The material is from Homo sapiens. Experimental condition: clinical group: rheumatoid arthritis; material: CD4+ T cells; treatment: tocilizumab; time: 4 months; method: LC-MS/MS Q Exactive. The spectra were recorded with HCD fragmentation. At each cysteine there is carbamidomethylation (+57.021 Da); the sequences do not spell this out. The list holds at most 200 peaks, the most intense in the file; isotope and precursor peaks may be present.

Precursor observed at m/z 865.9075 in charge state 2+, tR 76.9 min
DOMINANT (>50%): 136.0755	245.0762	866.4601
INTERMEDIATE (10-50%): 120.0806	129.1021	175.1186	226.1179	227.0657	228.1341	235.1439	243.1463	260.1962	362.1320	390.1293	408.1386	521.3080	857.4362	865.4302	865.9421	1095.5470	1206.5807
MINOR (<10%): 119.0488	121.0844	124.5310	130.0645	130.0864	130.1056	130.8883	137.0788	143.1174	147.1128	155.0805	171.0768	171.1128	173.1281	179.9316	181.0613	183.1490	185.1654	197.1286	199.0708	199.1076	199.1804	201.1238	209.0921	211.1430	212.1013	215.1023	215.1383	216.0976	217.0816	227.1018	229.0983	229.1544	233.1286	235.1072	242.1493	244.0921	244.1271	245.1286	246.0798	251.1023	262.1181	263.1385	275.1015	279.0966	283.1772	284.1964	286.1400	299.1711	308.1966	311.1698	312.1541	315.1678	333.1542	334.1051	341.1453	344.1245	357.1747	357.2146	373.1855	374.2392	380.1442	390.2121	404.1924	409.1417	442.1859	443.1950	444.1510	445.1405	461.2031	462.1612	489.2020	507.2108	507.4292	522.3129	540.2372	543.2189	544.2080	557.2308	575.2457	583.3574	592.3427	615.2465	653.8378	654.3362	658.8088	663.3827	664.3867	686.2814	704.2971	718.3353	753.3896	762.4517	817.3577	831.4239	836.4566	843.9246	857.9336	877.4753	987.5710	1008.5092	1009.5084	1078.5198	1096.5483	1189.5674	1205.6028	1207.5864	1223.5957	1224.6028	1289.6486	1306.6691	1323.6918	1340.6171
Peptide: EDYVQSMDVAAFNKI as its M+1 isotope (confidence 0.90)
Modified residues: none; Calculated monoisotopic mass: 1728.8029 Da; Matched intensity: 54%; Protein: Elongation factor 1-beta (EEF1B2, P24534); Residues the ladder does not order: E1-D2, K14-I15
Interpreted peaks: imm F (120.0806), imm F iso1 (121.0844), imm Y (136.0755), imm Y iso1 (137.0788), int VA-CO (143.1174), int VA (171.1128), int DV (215.1023), int QS (216.0976), a2 (217.0816), b2-H2O (227.0657), int VQ (228.1341), int YV-CO (235.1439), int VAA (242.1493), int NK (243.1463), b2 (245.0762), b2 iso1 (246.0798), int DY-CO (251.1023), y2 (260.1962), int FN (262.1181), int YV (263.1385), int DY (279.0966), int DVA (286.1400), int VQS (315.1678), int AFN (333.1542), int SMD (334.1051), int DVAA (357.1747), y3-NH3 (357.2146), y3 (374.2392), a3 (380.1442), b3-H2O (390.1293), int FNK (390.2121), int AAFN (404.1924), b3 (408.1386), b3 iso1 (409.1417), int QSMD (462.1612), b4-H2O (489.2020), b4 (507.2108), y4 (521.3080), y4 iso1 (522.3129), y5 (592.3427), y6 (663.3827), y6 iso1 (664.3867), y7 (762.4517), y8 (877.4753), y9 (1008.5092), y9 iso1 (1009.5084), y10-NH3 (1078.5198), y10 (1095.5470), y10 iso1 (1096.5483), y11-H2O (1205.6028), y11-NH3 (1206.5807), y11-NH3 iso1 (1207.5864), y11 (1223.5957), y11 iso1 (1224.6028)